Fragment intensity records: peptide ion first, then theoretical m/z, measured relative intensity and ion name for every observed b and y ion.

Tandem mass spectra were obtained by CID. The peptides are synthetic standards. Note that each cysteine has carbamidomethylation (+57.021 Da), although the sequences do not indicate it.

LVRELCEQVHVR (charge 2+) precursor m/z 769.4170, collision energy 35
pic 274.187 intensité 9 = y2
pic 369.261 intensité 20 = b3
pic 384.212 intensité 1 = y6++
pic 386.213 intensité 1 = b6++
pic 411.246 intensité 30 = y3
pic 450.734 intensité 4 = b7++
pic 464.227 intensité 4 = y7++
pic 498.303 intensité 15 = b4
pic 510.315 intensité 24 = y4
pic 514.763 intensité 15 = b8++
pic 520.769 intensité 3 = y8++
pic 564.298 intensité 5 = b9++
pic 585.290 intensité 5 = y9++
pic 611.388 intensité 13 = b5
pic 632.827 intensité 89 = b10++
pic 638.373 intensité 96 = y5
pic 663.341 intensité 31 = y10++
pic 682.361 intensité 40 = b11++
pic 712.875 intensité 21 = y11++
pic 771.418 intensité 3 = b6
pic 900.461 intensité 81 = b7
pic 927.447 intensité 65 = y7
pic 1028.519 intensité 34 = b8
pic 1040.531 intensité 61 = y8
pic 1127.588 intensité 100 = b9
pic 1169.573 intensité 71 = y9
pic 1264.647 intensité 30 = b10
pic 1325.674 intensité 1 = y10
pic 1363.715 intensité 67 = b11

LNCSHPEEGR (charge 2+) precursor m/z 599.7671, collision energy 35
pic 175.119 intensité 1 = y1
pic 228.134 intensité 4 = b2
pic 232.140 intensité 10 = y2
pic 361.183 intensité 6 = y3
pic 362.672 intensité 7 = y6++
pic 388.165 intensité 5 = b3
pic 406.188 intensité 1 = y7++
pic 484.201 intensité 1 = b8++
pic 486.204 intensité 32 = y8++
pic 490.226 intensité 4 = y4
pic 543.225 intensité 21 = y9++
pic 587.278 intensité 100 = y5
pic 612.256 intensité 16 = b5
pic 709.309 intensité 4 = b6
pic 724.337 intensité 17 = y6
pic 811.369 intensité 21 = y7
pic 838.351 intensité 3 = b7
pic 967.394 intensité 14 = b8
pic 971.400 intensité 5 = y8
pic 1024.415 intensité 1 = b9

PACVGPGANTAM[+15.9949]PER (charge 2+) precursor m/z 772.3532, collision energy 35
pic 304.162 intensité 1 = y2
pic 329.128 intensité 24 = b3
pic 401.214 intensité 33 = y3
pic 428.196 intensité 17 = b4
pic 453.211 intensité 1 = y8++
pic 485.218 intensité 19 = b5
pic 530.248 intensité 4 = y10++
pic 548.250 intensité 12 = y4
pic 558.759 intensité 9 = y11++
pic 582.270 intensité 3 = b6
pic 608.293 intensité 2 = y12++
pic 619.287 intensité 8 = y5
pic 639.292 intensité 3 = b7
pic 688.308 intensité 26 = y13++
pic 710.329 intensité 9 = b8
pic 720.334 intensité 11 = y6
pic 723.827 intensité 3 = y14++
pic 824.372 intensité 4 = b9
pic 834.377 intensité 18 = y7
pic 905.415 intensité 7 = y8
pic 925.420 intensité 3 = b10
pic 962.436 intensité 6 = y9
pic 996.457 intensité 10 = b11
pic 1059.489 intensité 80 = y10
pic 1116.510 intensité 100 = y11
pic 1143.492 intensité 17 = b12
pic 1215.579 intensité 20 = y12
pic 1240.545 intensité 1 = b13
pic 1369.588 intensité 4 = b14
pic 1375.609 intensité 3 = y13
pic 1446.646 intensité 1 = y14

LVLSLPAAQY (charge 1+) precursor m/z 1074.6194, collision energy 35
pic 310.140 intensité 1 = y2
pic 326.244 intensité 1 = b3
pic 381.177 intensité 1 = y3
pic 413.276 intensité 1 = b4
pic 452.214 intensité 2 = y4
pic 526.360 intensité 4 = b5
pic 549.267 intensité 100 = y5
pic 623.413 intensité 1 = b6
pic 662.351 intensité 11 = y6
pic 694.450 intensité 2 = b7
pic 749.383 intensité 7 = y7
pic 765.487 intensité 6 = b8
pic 862.467 intensité 12 = y8
pic 893.545 intensité 15 = b9
pic 961.535 intensité 1 = y9

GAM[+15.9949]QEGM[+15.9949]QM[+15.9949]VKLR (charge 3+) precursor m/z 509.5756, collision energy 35
pic 175.119 intensité 1 = y1
pic 208.653 intensité 1 = y3++
pic 258.187 intensité 2 = y4++
pic 276.101 intensité 15 = b3
pic 288.203 intensité 1 = y2
pic 331.705 intensité 2 = y5++
pic 395.734 intensité 3 = y6++
pic 404.160 intensité 6 = b4
pic 416.298 intensité 2 = y3
pic 469.252 intensité 6 = y7++
pic 497.762 intensité 76 = y8++
pic 515.366 intensité 2 = y4
pic 533.202 intensité 11 = b5
pic 562.284 intensité 29 = y9++
pic 590.224 intensité 1 = b6
pic 620.262 intensité 1 = b11++
pic 626.313 intensité 100 = y10++
pic 662.402 intensité 2 = y5
pic 676.804 intensité 1 = b12++
pic 699.831 intensité 44 = y11++
pic 735.349 intensité 1 = y12++
pic 737.259 intensité 1 = b7
pic 790.460 intensité 1 = y6
pic 865.318 intensité 1 = b8
pic 937.496 intensité 1 = y7
pic 994.517 intensité 1 = y8
pic 1012.353 intensité 1 = b9
pic 1111.422 intensité 1 = b10
pic 1123.560 intensité 1 = y9

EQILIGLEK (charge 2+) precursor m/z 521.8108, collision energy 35
pic 147.113 intensité 1 = y1
pic 258.108 intensité 3 = b2
pic 276.155 intensité 2 = y2
pic 371.193 intensité 1 = b3
pic 389.239 intensité 2 = y3
pic 393.260 intensité 2 = y7++
pic 446.261 intensité 100 = y4
pic 457.289 intensité 1 = y8++
pic 484.277 intensité 1 = b4
pic 559.345 intensité 20 = y5
pic 597.361 intensité 1 = b5
pic 654.382 intensité 1 = b6
pic 672.429 intensité 17 = y6
pic 767.466 intensité 1 = b7
pic 785.513 intensité 10 = y7
pic 896.509 intensité 1 = b8
pic 913.572 intensité 1 = y8

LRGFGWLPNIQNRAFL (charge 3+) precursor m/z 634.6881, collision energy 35
pic 266.156 intensité 1 = b5++
pic 270.192 intensité 1 = b2
pic 279.170 intensité 8 = y2
pic 327.214 intensité 3 = b3
pic 350.207 intensité 2 = y3
pic 359.195 intensité 4 = b6++
pic 415.737 intensité 16 = b7++
pic 431.251 intensité 4 = y7++
pic 464.264 intensité 5 = b8++
pic 474.282 intensité 2 = b4
pic 488.272 intensité 3 = y8++
pic 506.309 intensité 7 = y4
pic 521.285 intensité 23 = b9++
pic 531.304 intensité 3 = b5
pic 536.799 intensité 100 = y9++
pic 577.827 intensité 45 = b10++
pic 593.341 intensité 14 = y10++
pic 620.352 intensité 36 = y5
pic 641.856 intensité 3 = b11++
pic 686.380 intensité 3 = y11++
pic 698.878 intensité 5 = b12++
pic 717.383 intensité 12 = b6
pic 748.410 intensité 16 = y6
pic 776.928 intensité 6 = b13++
pic 788.425 intensité 2 = y13++
pic 812.447 intensité 99 = b14++
pic 830.467 intensité 57 = b7
pic 861.494 intensité 5 = y7
pic 885.981 intensité 98 = b15++
pic 927.520 intensité 6 = b8
pic 975.537 intensité 2 = y8
pic 1041.563 intensité 8 = b9
pic 1072.590 intensité 18 = y9
pic 1154.647 intensité 4 = b10
pic 1185.674 intensité 1 = y10

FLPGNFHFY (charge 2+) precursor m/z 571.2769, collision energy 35
pic 182.081 intensité 1 = y1
pic 261.160 intensité 14 = b2
pic 329.150 intensité 1 = y2
pic 358.213 intensité 1 = b3
pic 364.164 intensité 1 = y5++
pic 407.206 intensité 1 = b7++
pic 415.234 intensité 1 = b4
pic 441.201 intensité 100 = y7++
pic 466.208 intensité 1 = y3
pic 480.740 intensité 1 = b8++
pic 497.743 intensité 1 = y8++
pic 529.277 intensité 1 = b5
pic 613.277 intensité 1 = y4
pic 676.345 intensité 1 = b6
pic 727.320 intensité 1 = y5
pic 784.341 intensité 1 = y6
pic 813.404 intensité 1 = b7
pic 881.394 intensité 51 = y7
pic 960.473 intensité 1 = b8
pic 994.478 intensité 1 = y8

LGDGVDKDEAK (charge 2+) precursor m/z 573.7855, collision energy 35
pic 171.113 intensité 2 = b2
pic 218.150 intensité 51 = y2
pic 286.140 intensité 12 = b3
pic 295.661 intensité 1 = y5++
pic 343.161 intensité 5 = b4
pic 343.179 intensité 5 = b7++
pic 347.193 intensité 22 = y3
pic 353.174 intensité 2 = y6++
pic 400.693 intensité 1 = b8++
pic 402.709 intensité 1 = y7++
pic 431.219 intensité 86 = y8++
pic 442.230 intensité 8 = b5
pic 462.219 intensité 15 = y4
pic 465.214 intensité 1 = b9++
pic 488.733 intensité 58 = y9++
pic 500.733 intensité 2 = b10++
pic 517.243 intensité 86 = y10++
pic 557.257 intensité 21 = b6
pic 590.314 intensité 37 = y5
pic 685.352 intensité 6 = b7
pic 705.341 intensité 69 = y6
pic 800.378 intensité 41 = b8
pic 804.410 intensité 10 = y7
pic 861.431 intensité 31 = y8
pic 929.421 intensité 100 = b9
pic 976.458 intensité 12 = y9
pic 1000.458 intensité 34 = b10
pic 1033.480 intensité 9 = y10

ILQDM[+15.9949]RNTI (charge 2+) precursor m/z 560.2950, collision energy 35
pic 227.175 intensité 23 = b2
pic 233.150 intensité 5 = y2
pic 252.150 intensité 1 = y4++
pic 347.193 intensité 1 = y3
pic 355.234 intensité 12 = b3
pic 383.182 intensité 1 = y6++
pic 387.202 intensité 1 = b6++
pic 444.224 intensité 7 = b7++
pic 447.211 intensité 70 = y7++
pic 470.261 intensité 12 = b4
pic 494.748 intensité 100 = b8++
pic 503.753 intensité 38 = y8++
pic 617.296 intensité 3 = b5
pic 650.329 intensité 20 = y5
pic 765.356 intensité 45 = y6
pic 773.397 intensité 5 = b6
pic 887.440 intensité 10 = b7
pic 893.415 intensité 58 = y7
pic 988.488 intensité 4 = b8
pic 1006.499 intensité 4 = y8

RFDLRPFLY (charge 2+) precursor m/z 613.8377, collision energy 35
pic 182.081 intensité 1 = y1
pic 295.165 intensité 2 = y2
pic 304.177 intensité 3 = b2
pic 344.698 intensité 3 = b5++
pic 348.197 intensité 1 = y5++
pic 393.224 intensité 1 = b6++
pic 419.204 intensité 87 = b3
pic 442.234 intensité 1 = y3
pic 466.759 intensité 6 = b7++
pic 523.301 intensité 18 = b8++
pic 532.288 intensité 25 = b4
pic 535.787 intensité 1 = y8++
pic 539.286 intensité 8 = y4
pic 688.389 intensité 8 = b5
pic 695.388 intensité 1 = y5
pic 785.442 intensité 1 = b6
pic 808.472 intensité 100 = y6
pic 923.499 intensité 4 = y7
pic 932.510 intensité 1 = b7
pic 1045.594 intensité 1 = b8
pic 1070.567 intensité 5 = y8